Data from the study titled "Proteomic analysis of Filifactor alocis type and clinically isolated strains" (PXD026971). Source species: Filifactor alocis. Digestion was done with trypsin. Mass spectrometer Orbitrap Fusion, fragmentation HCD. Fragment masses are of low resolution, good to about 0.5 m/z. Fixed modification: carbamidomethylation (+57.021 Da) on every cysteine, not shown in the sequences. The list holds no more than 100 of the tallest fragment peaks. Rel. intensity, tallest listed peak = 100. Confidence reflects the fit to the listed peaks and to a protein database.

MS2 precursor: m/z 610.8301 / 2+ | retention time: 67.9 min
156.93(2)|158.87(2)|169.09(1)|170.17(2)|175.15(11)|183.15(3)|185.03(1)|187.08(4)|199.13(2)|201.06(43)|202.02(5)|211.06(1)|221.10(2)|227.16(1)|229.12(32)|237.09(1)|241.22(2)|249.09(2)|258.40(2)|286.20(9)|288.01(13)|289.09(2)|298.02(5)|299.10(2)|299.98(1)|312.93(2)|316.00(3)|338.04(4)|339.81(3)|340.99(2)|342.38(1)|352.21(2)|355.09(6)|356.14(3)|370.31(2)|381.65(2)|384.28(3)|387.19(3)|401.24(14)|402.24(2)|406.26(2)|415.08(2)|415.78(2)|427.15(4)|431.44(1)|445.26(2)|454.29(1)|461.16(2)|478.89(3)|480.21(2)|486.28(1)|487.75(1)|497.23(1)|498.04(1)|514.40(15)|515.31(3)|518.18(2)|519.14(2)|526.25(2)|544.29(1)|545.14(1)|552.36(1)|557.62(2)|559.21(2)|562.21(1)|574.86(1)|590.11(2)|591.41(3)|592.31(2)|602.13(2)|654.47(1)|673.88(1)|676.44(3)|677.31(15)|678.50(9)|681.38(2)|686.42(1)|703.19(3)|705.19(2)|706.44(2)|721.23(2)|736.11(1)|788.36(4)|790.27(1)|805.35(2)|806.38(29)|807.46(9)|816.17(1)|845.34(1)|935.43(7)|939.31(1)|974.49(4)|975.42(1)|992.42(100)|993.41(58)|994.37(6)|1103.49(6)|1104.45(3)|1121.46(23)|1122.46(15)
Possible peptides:
#1 VEGEEYIILR, 99%
Modifications: none
Molecular formula: C55H89N13O18
Precursor mass error: +0.6 ppm
Matched intensity: 72%
Source protein: Co-chaperonin GroES (groES, D6GT66)
Location: 76-85
Organism: Filifactor alocis
Order taken from the database: none
Identified fragments:
| m/z | ion |
|---|---|
| 175.15 | y1+ |
| 288.01 | y2+ |
| 401.24 | y3+ |
| 514.40 | y4+ |
| 677.31 | y5+ |
| 806.38 | y6+ |
| 935.43 | y7+ |
| 992.42 | y8+ |
| 1121.46 | y9+ |
| 229.12 | b2+ |
| 286.20 | b3+ |
| 384.28 | y3-NH3+ |
| 788.36 | y6-H2O+ |
| 974.49 | y8-H2O+ |
| 1103.49 | y9-H2O+ |
| 526.25 | b5-H2O+ |
| 201.06 | a2+ |
| 387.19 | a4+ |
| 402.24 | y3+ M+1 |
| 515.31 | y4+ M+1 |
| 807.46 | y6+ M+1 |
| 993.41 | y8+ M+1 |
| 1122.46 | y9+ M+1 |